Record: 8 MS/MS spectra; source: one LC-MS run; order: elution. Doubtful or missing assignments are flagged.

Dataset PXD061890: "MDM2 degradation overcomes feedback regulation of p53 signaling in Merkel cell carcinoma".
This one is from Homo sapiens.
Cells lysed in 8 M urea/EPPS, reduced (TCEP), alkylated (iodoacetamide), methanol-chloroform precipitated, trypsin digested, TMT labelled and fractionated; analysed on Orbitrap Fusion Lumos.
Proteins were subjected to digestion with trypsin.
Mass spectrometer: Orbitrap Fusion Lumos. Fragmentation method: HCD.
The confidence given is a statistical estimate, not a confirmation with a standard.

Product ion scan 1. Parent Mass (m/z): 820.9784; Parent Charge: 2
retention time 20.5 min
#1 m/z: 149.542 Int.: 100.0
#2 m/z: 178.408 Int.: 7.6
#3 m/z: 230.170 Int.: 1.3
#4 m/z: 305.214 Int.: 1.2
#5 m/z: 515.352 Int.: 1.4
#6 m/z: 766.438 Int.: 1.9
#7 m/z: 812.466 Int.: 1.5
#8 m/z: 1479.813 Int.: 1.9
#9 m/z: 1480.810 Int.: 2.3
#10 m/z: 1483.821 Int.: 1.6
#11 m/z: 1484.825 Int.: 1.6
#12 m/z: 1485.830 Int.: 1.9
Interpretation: [TMTpro]-PLSSSVSNNK[TMTpro] [60%]
Measured neutral mass: 1639.942 Da
Explained peaks: 766.438 is y4, 515.352 is b2, 812.466 is prec-NH3 2+, 305.214 is intact tag

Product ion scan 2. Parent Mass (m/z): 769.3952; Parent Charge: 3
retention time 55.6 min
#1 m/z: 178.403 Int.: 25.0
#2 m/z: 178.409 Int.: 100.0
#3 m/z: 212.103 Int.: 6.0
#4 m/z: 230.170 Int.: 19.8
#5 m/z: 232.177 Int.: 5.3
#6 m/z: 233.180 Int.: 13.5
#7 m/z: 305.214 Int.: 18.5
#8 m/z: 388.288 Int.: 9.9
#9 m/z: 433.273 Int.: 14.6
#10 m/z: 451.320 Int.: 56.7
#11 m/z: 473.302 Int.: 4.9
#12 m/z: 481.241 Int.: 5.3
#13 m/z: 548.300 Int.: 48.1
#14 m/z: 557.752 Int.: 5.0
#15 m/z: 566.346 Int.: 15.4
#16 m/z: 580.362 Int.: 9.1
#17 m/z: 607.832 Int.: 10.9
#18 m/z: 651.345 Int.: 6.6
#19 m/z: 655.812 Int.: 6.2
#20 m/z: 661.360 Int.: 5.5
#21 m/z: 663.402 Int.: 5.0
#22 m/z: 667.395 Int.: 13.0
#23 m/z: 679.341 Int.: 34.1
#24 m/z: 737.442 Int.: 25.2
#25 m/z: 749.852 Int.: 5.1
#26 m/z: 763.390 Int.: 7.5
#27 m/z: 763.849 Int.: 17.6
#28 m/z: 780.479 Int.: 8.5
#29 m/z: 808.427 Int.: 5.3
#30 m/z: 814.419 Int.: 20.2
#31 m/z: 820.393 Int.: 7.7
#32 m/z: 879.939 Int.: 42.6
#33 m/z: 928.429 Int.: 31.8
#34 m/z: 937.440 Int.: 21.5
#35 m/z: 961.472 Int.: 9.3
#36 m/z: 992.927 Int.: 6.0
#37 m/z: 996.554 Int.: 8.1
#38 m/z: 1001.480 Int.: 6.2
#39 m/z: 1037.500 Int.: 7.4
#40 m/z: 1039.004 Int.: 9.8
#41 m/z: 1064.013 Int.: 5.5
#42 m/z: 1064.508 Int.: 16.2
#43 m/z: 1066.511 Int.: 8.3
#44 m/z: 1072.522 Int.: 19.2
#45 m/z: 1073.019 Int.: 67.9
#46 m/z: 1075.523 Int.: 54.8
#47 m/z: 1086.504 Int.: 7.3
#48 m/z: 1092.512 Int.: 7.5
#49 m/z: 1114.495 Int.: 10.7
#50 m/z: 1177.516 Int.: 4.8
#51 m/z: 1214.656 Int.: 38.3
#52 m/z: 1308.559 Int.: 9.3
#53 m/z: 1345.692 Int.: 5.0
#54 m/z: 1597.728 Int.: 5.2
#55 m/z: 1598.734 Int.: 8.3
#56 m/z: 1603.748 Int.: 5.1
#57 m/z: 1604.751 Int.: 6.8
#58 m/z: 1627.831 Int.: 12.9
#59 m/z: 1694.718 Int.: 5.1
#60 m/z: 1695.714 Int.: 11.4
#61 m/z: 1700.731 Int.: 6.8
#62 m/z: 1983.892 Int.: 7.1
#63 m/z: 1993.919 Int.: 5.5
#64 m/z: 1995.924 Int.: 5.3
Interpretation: [TMTpro]-QDMPNAMPVSELTDK[TMTpro] plus a sodium ion in place of a proton (+21.982 Da), site not determined [90%]
Measured neutral mass: 2305.164 Da
Explained peaks: 451.320 is y1, 566.346 is y2, 667.395 is y3, 780.479 is y4, 1214.656 is y8, 607.832 is y8 2+, 1345.692 is y9, 1627.831 is y12, 814.419 is y12 2+, 879.939 is y13 2+, 433.273 is b1, 548.300 is b2, 679.341 is b3, 961.472 is b6, 1092.512 is b7, 651.345 is a3, 763.390 is prec-H2O 3+, 305.214 is intact tag

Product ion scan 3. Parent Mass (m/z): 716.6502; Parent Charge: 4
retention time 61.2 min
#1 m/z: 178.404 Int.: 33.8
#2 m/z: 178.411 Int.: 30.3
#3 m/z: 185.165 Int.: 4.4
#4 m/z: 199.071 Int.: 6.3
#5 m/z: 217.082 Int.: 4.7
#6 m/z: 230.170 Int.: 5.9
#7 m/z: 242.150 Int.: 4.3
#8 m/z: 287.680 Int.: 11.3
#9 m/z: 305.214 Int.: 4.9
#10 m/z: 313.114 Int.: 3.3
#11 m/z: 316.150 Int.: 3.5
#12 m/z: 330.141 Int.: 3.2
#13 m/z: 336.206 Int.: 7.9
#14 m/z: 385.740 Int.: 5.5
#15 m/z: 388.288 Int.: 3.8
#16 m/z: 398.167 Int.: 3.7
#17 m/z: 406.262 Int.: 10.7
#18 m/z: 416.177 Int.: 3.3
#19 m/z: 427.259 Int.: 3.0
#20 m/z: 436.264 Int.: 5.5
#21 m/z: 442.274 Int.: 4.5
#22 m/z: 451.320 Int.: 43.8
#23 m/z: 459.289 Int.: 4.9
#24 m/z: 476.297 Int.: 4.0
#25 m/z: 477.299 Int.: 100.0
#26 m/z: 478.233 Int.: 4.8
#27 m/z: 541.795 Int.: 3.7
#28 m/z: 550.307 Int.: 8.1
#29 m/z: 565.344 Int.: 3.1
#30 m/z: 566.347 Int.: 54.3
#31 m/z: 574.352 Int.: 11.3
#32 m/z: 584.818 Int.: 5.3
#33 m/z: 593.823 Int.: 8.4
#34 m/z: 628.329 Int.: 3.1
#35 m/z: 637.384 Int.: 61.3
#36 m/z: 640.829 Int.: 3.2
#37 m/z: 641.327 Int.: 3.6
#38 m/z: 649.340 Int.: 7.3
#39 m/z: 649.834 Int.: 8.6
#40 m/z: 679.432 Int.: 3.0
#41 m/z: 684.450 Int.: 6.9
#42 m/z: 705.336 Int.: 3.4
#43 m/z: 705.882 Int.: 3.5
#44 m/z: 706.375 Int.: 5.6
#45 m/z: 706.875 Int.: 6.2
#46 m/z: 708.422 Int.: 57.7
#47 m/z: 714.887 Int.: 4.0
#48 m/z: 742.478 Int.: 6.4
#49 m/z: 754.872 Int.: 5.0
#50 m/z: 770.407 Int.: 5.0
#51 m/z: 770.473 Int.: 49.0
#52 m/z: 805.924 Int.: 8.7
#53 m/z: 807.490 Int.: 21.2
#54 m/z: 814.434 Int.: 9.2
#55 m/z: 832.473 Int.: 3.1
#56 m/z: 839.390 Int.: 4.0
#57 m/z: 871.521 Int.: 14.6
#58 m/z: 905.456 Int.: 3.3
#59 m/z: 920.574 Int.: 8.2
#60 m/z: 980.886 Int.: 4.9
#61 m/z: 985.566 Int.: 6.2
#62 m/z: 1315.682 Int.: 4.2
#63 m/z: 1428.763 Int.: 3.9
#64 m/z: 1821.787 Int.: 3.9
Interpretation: [TMTpro]-TAPPVTNNSEIQASEVLVAADK[TMTpro] picked at isotope +1 [99%]
Mods: a TMTpro tag on the N-terminus and a TMTpro tag on K22 | Monoisotopic mass: 2861.5631 Da | Share of listed intensity explained: 65% | Cleavages seen: 14 of 21 | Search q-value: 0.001 | Measured neutral mass: 2862.572 Da (M+1 peak)
Explained peaks: 451.320 is y1, 566.347 is y2, 637.384 is y3, 708.422 is y4, 807.490 is y5, 920.574 is y6, 406.262 is b1, 477.299 is b2, 574.352 is b3, 770.473 is b5, 871.521 is b6, 985.566 is b7, 1315.682 is b10, 1428.763 is b11, 459.289 is b2-H2O, 742.478 is a5, 199.071 is internal-SE-H2O, 217.082 is internal-SE, 242.150 is internal-IQ, 316.150 is internal-SEV, 330.141 is internal-TNN, 416.177 is internal-QASE, 305.214 is intact tag

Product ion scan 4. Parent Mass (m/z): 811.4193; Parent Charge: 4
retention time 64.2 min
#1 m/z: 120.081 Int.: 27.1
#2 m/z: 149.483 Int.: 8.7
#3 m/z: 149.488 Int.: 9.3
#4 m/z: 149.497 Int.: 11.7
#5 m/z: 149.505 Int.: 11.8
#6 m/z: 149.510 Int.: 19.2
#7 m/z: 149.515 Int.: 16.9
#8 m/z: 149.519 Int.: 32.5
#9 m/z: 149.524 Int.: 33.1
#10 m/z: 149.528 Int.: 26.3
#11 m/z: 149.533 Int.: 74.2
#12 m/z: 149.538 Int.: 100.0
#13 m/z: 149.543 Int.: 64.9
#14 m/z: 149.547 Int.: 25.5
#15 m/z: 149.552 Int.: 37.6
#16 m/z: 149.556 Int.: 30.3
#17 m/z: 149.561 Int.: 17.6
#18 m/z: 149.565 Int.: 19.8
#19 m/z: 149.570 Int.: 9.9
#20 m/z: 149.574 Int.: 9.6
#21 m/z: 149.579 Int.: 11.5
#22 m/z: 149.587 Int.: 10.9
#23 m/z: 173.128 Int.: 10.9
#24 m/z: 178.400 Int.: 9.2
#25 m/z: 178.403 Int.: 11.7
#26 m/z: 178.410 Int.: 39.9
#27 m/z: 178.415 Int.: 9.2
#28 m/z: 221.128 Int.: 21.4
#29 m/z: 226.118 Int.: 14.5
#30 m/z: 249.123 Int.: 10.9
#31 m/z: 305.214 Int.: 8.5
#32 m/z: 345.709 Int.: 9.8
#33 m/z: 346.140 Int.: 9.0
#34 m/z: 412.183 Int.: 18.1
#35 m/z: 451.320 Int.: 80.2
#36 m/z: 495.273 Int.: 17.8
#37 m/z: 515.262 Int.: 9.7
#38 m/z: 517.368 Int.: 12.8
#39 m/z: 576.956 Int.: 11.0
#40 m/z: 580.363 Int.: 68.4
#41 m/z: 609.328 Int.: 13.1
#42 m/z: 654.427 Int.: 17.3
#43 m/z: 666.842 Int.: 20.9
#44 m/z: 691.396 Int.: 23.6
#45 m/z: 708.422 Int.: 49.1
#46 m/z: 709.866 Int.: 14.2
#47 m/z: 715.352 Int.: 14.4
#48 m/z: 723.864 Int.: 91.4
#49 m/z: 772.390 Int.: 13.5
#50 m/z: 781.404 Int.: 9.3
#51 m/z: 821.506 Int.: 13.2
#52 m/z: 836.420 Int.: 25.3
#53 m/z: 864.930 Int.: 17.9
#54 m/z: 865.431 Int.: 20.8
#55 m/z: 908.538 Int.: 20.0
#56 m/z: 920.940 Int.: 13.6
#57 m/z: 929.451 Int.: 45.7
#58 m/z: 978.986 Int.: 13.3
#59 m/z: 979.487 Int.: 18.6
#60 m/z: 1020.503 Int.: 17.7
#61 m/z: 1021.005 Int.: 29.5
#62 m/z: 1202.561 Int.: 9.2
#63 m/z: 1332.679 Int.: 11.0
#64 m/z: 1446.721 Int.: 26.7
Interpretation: [TMTpro]-VLHYGDLDDNPQGEVTFESLQEK[TMTpro] picked at isotope +1 [99%]
Mods: a TMTpro tag on the N-terminus and a TMTpro tag on K23 | Monoisotopic mass: 3240.6436 Da | Share of listed intensity explained: 53% | Cleavages seen: 16 of 22 | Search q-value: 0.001 | Measured neutral mass: 3241.648 Da (M+1 peak)
Explained peaks: 451.320 is y1, 580.363 is y2, 708.422 is y3, 821.506 is y4, 908.538 is y5, 517.368 is b2, 654.427 is b3, 495.273 is b6 2+, 609.328 is b8 2+, 1332.679 is b9, 666.842 is b9 2+, 1446.721 is b10, 723.864 is b10 2+, 772.390 is b11 2+, 836.420 is b12 2+, 864.930 is b13 2+, 929.451 is b14 2+, 978.986 is b15 2+, 691.396 is y3-NH3, 345.709 is y3-H2O 2+, 715.352 is b10-NH3 2+, 920.940 is b14-NH3 2+, 1020.503 is b16-H2O 2+, 1021.005 is b16-NH3 2+, 1202.561 is b19-NH3 2+, 221.128 is internal-TF-CO, 226.118 is internal-PQ, 249.123 is internal-TF, 412.183 is internal-PQGE, 120.081 is immonium F, 305.214 is intact tag, 865.431 is b13 2+ iso1, 979.487 is b15 2+ iso1

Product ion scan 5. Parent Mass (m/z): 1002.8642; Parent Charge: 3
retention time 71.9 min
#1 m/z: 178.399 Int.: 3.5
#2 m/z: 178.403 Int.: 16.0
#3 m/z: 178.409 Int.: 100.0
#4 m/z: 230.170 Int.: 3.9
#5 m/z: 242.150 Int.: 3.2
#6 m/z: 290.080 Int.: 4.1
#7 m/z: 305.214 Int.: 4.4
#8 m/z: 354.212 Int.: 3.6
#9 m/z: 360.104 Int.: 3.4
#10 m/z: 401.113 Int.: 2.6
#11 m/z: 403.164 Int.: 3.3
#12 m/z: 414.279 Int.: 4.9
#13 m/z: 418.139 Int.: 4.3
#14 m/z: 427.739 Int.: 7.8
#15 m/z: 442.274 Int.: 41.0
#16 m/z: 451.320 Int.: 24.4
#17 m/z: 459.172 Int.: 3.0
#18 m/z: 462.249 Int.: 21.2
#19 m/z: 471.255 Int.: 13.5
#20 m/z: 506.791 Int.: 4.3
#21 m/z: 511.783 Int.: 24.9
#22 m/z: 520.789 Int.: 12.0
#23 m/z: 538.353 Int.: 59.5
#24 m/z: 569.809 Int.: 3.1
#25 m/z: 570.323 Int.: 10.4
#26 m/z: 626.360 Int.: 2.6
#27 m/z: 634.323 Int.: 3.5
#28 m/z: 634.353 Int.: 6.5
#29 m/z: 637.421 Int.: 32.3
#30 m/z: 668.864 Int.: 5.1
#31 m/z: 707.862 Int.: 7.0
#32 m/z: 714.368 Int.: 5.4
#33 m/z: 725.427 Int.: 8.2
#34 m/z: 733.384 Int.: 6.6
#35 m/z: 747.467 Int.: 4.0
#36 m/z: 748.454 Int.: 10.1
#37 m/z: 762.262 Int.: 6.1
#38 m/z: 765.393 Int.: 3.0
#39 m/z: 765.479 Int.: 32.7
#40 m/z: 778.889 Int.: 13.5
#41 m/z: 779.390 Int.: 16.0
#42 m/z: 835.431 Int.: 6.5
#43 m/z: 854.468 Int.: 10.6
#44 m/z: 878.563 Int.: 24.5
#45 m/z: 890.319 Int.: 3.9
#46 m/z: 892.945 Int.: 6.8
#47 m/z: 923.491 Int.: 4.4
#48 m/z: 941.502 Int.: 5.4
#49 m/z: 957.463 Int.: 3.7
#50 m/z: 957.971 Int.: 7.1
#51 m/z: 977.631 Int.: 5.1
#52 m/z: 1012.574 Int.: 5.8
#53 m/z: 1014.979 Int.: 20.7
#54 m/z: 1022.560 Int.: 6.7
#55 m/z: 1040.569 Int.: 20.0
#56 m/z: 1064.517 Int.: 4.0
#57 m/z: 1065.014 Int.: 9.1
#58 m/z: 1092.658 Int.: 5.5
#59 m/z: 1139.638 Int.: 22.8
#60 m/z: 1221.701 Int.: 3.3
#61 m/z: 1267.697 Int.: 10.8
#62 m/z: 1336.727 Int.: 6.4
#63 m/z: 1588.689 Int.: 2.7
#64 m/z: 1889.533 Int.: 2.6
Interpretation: [TMTpro]-HPSVESVVQC[Carbamidomethyl]EIDEDVIQVSK[TMTpro] picked at isotope +1 [99%]
Mods: a TMTpro tag on the N-terminus, carbamidomethylation on C10 and a TMTpro tag on K21 | Monoisotopic mass: 3004.5672 Da | Share of listed intensity explained: 77% | Cleavages seen: 19 of 20 | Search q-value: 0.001 | Measured neutral mass: 3005.571 Da (M+1 peak)
Explained peaks: 451.320 is y1, 538.353 is y2, 637.421 is y3, 765.479 is y4, 878.563 is y5, 977.631 is y6, 1092.658 is y7, 1221.701 is y8, 1336.727 is y9, 668.864 is y9 2+, 442.274 is b1, 626.360 is b3, 725.427 is b4, 854.468 is b5, 427.739 is b5 2+, 941.502 is b6, 471.255 is b6 2+, 1040.569 is b7, 520.789 is b7 2+, 1139.638 is b8, 570.323 is b8 2+, 1267.697 is b9, 634.353 is b9 2+, 714.368 is b10 2+, 778.889 is b11 2+, 835.431 is b12 2+, 892.945 is b13 2+, 957.463 is b14 2+, 1014.979 is b15 2+, 1064.517 is b16 2+, 747.467 is y4-H2O, 748.454 is y4-NH3, 354.212 is b4-H2O 2+, 923.491 is b6-H2O, 462.249 is b6-H2O 2+, 1022.560 is b7-H2O, 511.783 is b7-H2O 2+, 414.279 is a1, 1012.574 is a7, 242.150 is internal-IQ, 290.080 is internal-C[Carbamidomethyl]E, 360.104 is internal-DED, 403.164 is internal-C[Carbamidomethyl]EI, 418.139 is internal-QC[Carbamidomethyl]E, 459.172 is internal-DEDV, 305.214 is intact tag, 779.390 is b11 2+ iso1, 957.971 is b14 2+ iso1, 1065.014 is b16 2+ iso1

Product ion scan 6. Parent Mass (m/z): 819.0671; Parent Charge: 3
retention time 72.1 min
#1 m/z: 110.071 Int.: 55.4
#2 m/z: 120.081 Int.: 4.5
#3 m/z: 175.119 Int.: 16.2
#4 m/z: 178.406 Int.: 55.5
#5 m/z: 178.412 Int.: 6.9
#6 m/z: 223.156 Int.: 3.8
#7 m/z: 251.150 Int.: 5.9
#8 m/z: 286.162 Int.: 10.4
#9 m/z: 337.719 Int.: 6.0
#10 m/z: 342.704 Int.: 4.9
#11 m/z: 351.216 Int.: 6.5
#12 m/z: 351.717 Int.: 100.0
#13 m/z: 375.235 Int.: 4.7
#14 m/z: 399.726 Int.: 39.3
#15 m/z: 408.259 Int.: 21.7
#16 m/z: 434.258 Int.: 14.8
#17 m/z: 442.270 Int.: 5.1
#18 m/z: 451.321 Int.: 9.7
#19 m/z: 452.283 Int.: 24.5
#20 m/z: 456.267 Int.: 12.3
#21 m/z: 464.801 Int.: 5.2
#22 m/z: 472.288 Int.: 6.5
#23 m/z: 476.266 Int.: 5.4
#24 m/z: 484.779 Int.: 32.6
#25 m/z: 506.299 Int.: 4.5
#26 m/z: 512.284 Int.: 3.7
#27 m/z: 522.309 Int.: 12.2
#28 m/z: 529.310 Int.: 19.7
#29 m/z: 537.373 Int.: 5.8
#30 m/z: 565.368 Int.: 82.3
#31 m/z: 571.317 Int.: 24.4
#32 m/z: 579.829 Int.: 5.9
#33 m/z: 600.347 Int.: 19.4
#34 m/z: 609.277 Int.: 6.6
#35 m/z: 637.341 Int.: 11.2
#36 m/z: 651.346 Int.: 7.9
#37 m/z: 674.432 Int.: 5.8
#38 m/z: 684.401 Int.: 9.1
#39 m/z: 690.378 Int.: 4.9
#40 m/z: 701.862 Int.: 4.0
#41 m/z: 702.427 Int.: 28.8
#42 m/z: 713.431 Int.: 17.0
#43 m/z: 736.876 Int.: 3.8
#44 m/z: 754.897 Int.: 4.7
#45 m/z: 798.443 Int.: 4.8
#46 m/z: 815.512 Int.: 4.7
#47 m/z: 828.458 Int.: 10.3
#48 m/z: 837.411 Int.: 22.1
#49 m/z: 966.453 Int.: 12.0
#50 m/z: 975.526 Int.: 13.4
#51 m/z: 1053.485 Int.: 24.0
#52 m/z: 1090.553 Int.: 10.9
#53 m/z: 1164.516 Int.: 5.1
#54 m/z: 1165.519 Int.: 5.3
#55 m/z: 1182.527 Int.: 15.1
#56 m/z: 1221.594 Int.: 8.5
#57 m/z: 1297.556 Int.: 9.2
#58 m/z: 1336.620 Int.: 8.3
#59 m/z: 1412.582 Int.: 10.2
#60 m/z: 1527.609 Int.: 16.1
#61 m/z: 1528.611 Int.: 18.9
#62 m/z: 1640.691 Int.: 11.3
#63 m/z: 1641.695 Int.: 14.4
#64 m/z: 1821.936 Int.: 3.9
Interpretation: [TMTpro]-FIHLLDDDESEGEEFTVR [99%]
Mods: a TMTpro tag on the N-terminus | Monoisotopic mass: 2454.1875 Da | Share of listed intensity explained: 59% | Cleavages seen: 15 of 17 | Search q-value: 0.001 | Measured neutral mass: 2454.179 Da
Explained peaks: 175.119 is y1, 375.235 is y3, 522.309 is y4, 651.346 is y5, 837.411 is y7, 966.453 is y8, 1053.485 is y9, 1182.527 is y10, 1297.556 is y11, 1412.582 is y12, 1527.609 is y13, 1640.691 is y14, 452.283 is b1, 565.368 is b2, 702.427 is b3, 351.717 is b3 2+, 815.512 is b4, 408.259 is b4 2+, 464.801 is b5 2+, 579.829 is b7 2+, 637.341 is b8 2+, 701.862 is b9 2+, 1164.516 is y10-H2O, 537.373 is a2, 674.432 is a3, 223.156 is internal-IH-CO, 251.150 is internal-IH, 110.071 is immonium H, 120.081 is immonium F, 1165.519 is y10-H2O iso1, 1528.611 is y13 iso1, 1641.695 is y14 iso1

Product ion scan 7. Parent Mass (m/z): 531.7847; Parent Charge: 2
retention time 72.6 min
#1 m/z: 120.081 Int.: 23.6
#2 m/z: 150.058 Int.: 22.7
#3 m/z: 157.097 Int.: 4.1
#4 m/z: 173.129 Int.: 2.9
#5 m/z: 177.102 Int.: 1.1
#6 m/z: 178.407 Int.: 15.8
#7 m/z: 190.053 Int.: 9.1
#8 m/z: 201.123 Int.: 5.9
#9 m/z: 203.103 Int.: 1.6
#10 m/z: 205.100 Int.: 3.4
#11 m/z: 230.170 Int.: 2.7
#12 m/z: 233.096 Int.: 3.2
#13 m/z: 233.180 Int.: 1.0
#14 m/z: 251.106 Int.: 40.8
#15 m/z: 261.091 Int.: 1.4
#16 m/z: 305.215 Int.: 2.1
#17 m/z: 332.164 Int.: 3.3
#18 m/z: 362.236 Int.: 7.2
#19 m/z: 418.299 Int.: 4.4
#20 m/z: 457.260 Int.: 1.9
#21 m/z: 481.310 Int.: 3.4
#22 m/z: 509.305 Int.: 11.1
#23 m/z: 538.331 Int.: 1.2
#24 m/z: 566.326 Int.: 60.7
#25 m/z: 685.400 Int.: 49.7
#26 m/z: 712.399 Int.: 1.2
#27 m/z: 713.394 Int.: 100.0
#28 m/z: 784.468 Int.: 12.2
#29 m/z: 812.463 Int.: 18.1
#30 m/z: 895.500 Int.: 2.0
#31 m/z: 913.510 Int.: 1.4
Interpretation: [TMTpro]-GFGFVTM [99%]
Mods: a TMTpro tag on the N-terminus | Monoisotopic mass: 1061.5540 Da | Share of listed intensity explained: 89% | Cleavages seen: 6 of 6 | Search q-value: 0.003 | Measured neutral mass: 1061.555 Da
Explained peaks: 150.058 is y1, 251.106 is y2, 362.236 is b1, 509.305 is b2, 566.326 is b3, 713.394 is b4, 812.463 is b5, 913.510 is b6, 233.096 is y2-H2O, 332.164 is y3-H2O, 895.500 is b6-H2O, 481.310 is a2, 538.331 is a3, 685.400 is a4, 784.468 is a5, 173.129 is internal-VT-CO, 201.123 is internal-VT, 120.081 is immonium F, 305.215 is intact tag

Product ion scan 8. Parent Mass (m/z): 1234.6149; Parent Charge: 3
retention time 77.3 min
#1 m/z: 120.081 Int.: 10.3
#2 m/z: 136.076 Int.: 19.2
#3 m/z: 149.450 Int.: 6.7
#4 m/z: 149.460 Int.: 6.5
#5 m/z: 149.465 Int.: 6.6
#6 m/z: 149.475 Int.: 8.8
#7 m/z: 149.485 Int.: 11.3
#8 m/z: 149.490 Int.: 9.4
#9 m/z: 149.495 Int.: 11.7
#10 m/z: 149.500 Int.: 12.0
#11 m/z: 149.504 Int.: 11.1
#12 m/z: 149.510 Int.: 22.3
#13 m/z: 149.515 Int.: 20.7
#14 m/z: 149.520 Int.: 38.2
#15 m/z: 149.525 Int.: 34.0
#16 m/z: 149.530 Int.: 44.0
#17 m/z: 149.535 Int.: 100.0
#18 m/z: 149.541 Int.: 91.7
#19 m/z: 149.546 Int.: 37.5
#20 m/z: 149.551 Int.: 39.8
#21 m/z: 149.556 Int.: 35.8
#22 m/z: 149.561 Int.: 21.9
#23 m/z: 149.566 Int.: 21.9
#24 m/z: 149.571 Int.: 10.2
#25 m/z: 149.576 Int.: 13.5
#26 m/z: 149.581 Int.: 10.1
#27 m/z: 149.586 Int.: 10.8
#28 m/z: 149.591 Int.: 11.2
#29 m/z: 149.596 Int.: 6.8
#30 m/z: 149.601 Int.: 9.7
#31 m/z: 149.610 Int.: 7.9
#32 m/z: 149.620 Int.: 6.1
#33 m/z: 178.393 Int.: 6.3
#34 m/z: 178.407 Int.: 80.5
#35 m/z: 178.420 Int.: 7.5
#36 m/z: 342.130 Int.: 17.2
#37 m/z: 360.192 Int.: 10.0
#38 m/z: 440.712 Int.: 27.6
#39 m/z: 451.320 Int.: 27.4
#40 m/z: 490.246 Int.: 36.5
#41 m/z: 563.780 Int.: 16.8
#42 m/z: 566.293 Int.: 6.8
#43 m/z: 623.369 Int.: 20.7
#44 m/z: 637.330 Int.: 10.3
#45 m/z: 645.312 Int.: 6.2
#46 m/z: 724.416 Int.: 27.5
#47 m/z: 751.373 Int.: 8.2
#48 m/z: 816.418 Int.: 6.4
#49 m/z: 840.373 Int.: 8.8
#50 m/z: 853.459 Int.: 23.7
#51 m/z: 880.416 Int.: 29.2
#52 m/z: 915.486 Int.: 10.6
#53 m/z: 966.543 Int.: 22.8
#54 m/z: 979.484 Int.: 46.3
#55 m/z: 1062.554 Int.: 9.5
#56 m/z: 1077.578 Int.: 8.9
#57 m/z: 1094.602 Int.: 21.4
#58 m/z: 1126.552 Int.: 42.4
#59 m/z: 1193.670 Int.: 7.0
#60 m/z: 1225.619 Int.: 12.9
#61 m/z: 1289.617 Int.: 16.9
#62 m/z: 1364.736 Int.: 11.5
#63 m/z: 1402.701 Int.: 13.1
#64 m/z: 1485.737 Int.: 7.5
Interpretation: [TMTpro]-M[Oxidation]NGQEVFYLTYTPEDVEGNVQLETGDK[TMTpro] picked at isotope +1 [99%]
Mods: a TMTpro tag on the N-terminus, oxidation on M1 and a TMTpro tag on K27 | Monoisotopic mass: 3699.8111 Da | Share of listed intensity explained: 32% | Cleavages seen: 15 of 26 | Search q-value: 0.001 | Measured neutral mass: 3700.823 Da (M+1 peak)
Explained peaks: 451.320 is y1, 623.369 is y3, 724.416 is y4, 853.459 is y5, 966.543 is y6, 1094.602 is y7, 1193.670 is y8, 1364.736 is y10, 566.293 is b2, 751.373 is b4, 880.416 is b5, 979.484 is b6, 1126.552 is b7, 1289.617 is b8, 1402.701 is b9, 1077.578 is y7-NH3, 816.418 is b5-CH4SO, 915.486 is b6-CH4SO, 1062.554 is b7-CH4SO, 1225.619 is b8-CH4SO, 1485.737 is b10-H2O, 342.130 is internal-PED, 120.081 is immonium F, 136.076 is immonium Y